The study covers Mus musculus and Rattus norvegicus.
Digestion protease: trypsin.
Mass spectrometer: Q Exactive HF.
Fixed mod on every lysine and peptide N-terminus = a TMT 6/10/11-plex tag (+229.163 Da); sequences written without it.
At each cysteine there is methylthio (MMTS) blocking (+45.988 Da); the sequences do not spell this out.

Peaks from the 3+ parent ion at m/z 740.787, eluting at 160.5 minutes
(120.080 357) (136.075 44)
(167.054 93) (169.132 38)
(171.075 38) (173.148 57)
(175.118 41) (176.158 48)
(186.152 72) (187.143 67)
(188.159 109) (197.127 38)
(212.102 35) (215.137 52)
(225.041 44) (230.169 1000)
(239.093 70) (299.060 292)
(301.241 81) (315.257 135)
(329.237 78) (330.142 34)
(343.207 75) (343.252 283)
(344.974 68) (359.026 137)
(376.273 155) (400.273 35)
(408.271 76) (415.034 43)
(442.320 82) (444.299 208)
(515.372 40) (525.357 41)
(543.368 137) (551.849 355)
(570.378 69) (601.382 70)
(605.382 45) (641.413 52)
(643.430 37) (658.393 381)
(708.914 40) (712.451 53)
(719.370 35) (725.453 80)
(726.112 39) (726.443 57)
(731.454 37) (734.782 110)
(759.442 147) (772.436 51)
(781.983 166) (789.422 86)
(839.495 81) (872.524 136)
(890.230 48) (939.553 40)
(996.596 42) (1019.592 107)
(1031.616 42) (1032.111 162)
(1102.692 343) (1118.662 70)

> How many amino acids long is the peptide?
The peptide is 14 residues long.

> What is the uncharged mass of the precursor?
Result 2219.339 Da; calc: (m/z − 1.00728) × 3.

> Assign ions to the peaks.
376.273  y1
1102.692  y6
551.849  y6^2
601.382  y7^2
731.454  y9^2
781.983  y10^2
839.495  y11^2
939.553  y13^2
343.252  b1
444.299  b2
543.368  b3
658.393  b4
759.442  b5
872.524  b6
1019.592  b7
1118.662  b8
525.357  b3-18
315.257  a1
515.372  a3
734.782  prec-18^3
169.132  int. VP-28
187.143  int. TI-28
197.127  int. VP
212.102  int. PN
215.137  int. TI
120.080  immonium F
230.169  whole tag

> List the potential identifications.
1. LTVDTIFVPNTGKK (prob. 0.99)
Apparently also in the isolation window: LVQAAQM(+15.99)LQSDPYSVPAR, 3+, precursor 740.39. Ions: y1 175.118, y3 343.207, b2 442.320, b3 570.378, b4 641.413, b5 712.451, y7 789.422